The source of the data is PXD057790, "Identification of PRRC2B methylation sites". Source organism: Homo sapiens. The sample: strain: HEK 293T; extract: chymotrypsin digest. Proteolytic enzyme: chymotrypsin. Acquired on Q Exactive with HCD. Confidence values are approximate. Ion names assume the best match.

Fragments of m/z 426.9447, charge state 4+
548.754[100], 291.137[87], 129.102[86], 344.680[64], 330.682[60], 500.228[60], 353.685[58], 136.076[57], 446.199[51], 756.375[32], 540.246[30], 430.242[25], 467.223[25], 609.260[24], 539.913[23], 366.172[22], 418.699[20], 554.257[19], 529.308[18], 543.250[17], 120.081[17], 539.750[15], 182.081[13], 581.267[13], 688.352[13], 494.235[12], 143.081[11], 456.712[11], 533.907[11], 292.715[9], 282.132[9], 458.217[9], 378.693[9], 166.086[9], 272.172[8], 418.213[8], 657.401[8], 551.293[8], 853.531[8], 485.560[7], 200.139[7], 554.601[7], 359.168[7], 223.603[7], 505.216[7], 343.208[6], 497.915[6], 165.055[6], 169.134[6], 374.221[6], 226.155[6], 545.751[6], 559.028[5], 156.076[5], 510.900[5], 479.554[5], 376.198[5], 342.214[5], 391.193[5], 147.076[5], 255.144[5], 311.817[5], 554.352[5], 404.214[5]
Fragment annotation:
182.081: y1
554.257: y4
456.712: y7^2
500.228: y8^2
548.754: y9^2
366.172: y9^3
510.900: y12^3
539.913: y13^3
446.199: b4
223.603: b4^2
609.260: b5
539.750: y9-H2O^2
540.246: y9-NH3^2
147.076: a2
581.267: a5
359.168: internal-SRD
543.250: internal-PSSRD
136.076: immonium Y
Interpretation: SSRDYPSSRDTRDY
Confidence: firm
PTMs: none
Elemental formula: C69H105N23O28
Share of listed intensity explained: 39%
Cleavages seen: 8 of 13
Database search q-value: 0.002
Neutral mass: 1703.750 Da
Stretches of unproven order: R3-D4, S8-D10, T11-D13